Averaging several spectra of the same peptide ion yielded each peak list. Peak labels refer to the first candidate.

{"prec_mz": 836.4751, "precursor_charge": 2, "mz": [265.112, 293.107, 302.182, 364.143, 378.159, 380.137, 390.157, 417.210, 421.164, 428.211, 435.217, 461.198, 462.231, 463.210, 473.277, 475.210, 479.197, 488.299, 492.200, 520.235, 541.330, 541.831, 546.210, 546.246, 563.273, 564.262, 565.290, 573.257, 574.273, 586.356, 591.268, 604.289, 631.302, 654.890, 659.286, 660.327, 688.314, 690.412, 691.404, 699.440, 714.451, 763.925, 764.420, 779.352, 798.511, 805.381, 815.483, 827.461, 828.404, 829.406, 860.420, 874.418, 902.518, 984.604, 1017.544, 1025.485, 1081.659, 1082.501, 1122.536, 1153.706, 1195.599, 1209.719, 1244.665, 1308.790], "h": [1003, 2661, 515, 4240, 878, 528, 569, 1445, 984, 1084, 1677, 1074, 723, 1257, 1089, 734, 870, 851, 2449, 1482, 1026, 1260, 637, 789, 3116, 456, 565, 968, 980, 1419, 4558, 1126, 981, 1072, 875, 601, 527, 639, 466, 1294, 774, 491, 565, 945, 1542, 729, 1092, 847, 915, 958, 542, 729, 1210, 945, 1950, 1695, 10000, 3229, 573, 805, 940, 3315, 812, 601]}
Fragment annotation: a2 (265.112) | b2 (293.107) | b3 (364.143) | a4 (435.217) | b4 (463.210) | y4 (473.277) | b5 (520.235) | y10²⁺ (541.330) | y10²⁺ M+1 (541.831) | a6 (563.273) | b6-H2O (573.257) | y5 (586.356) | b6 (591.268) | y13²⁺ (654.890) | a7 (660.327) | b7 (688.314) | y14²⁺ (690.412) | y6 (699.440) | y7 (798.511) | p-H2O²⁺ (827.461) | b9 (874.418) | y9 (984.604) | y10 (1081.659) | y12 (1209.719) | y13 (1308.790)
First choice: YEAVGAPSVVIIQAVR (very strong)
Mods: none
Formula: C76H126N20O22
Cleavages seen: 10 of 15

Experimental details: Sample organism: Zea mays. Fragmented by CID.